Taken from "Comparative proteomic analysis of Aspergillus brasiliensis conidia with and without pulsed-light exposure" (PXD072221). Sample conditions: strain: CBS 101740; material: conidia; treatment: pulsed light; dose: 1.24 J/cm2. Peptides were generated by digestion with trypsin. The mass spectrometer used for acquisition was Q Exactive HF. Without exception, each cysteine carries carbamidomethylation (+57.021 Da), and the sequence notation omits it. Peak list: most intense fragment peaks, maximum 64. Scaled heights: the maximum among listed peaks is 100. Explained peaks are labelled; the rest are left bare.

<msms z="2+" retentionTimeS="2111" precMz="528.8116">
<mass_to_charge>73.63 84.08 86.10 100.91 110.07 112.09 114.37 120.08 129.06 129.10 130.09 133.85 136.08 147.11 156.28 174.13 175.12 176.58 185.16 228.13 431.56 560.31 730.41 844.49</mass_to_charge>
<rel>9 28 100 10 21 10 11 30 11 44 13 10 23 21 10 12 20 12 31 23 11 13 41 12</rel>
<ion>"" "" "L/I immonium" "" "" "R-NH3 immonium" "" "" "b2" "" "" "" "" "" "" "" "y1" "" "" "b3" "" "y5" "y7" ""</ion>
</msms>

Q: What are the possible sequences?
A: GAVVAVASLNR, 99%

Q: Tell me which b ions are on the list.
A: b2 and b3.

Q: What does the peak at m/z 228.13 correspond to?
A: m/z 228.13 is labelled b3, which refers to the first 3 residues (GAV), charge 1+.

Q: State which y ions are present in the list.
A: y1, y5 and y7.